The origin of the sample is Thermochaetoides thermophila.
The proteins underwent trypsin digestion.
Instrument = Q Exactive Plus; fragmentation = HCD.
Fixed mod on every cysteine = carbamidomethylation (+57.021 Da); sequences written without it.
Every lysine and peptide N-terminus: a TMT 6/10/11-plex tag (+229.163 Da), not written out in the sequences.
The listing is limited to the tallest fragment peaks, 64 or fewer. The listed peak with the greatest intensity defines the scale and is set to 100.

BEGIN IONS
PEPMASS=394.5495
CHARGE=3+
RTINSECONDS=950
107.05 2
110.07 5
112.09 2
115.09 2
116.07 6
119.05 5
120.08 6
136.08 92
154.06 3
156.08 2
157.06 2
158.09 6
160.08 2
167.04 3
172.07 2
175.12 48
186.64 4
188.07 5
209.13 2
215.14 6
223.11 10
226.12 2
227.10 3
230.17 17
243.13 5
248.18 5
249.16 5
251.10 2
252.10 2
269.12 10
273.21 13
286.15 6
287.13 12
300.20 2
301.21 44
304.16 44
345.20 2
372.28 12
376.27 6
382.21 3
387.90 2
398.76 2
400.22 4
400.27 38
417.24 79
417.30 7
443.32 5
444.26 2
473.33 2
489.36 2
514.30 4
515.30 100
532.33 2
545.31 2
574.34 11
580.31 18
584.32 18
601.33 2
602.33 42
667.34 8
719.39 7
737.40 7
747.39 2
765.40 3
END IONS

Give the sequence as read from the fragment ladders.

The precursor ion (m/z 394.5495, charge 3+) has a neutral mass of 1180.627 Da.

Here is the y series, read from the C-terminus and starting from water plus a proton (19.018):
y1 175.12: +156.10 = R
y2 304.16: +129.04 = E
y3 417.24: +113.08 = L/I
y4 580.31: +163.07 = Y
y5 667.34: +87.03 = S
Remaining mass between the last y ion and MH+: 514.29 = possibly E + R, or V + W, after taking off the terminal +229.16 (order not shown)

b ions, from the N-terminus, starting at a proton (1.007):
b1 301.21: +300.20 = A with the terminal +229.16
b2 400.27: +99.06 = V
b3 515.30: +115.03 = D
b4 602.33: +87.03 = S
b5 765.40: +163.07 = Y
(MH+ - H2O) less the final b ion: 398.22 = a stretch of undetermined residues

The match is the peptide AVDSYIER. Its calculated mass is 1180.629 Da. These steps cannot tell L from I.

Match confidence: 99%
Matched peaks: 175.12 y1+ +R, 304.16 y2+ +E, 417.24 y3+ +I, 209.13 y3++, 580.31 y4+ +Y, 667.34 y5+ +S, 301.21 b1+ +A, 400.27 b2+ +V, 515.30 b3+ +D, 602.33 b4+ +S, 765.40 b5+ +Y, 158.09 y1-NH3+, 286.15 y2-H2O+, 287.13 y2-NH3+, 400.22 y3-NH3+, 584.32 b4-H2O+, 747.39 b5-H2O+, 273.21 a1+, 372.28 a2+, 574.34 a4+, 737.40 a5+, 215.14 internal-IE-CO, 223.11 internal-SY-CO, 243.13 internal-IE, 251.10 internal-SY, 112.09 imm R-NH3, 136.08 imm Y, 230.17 whole tag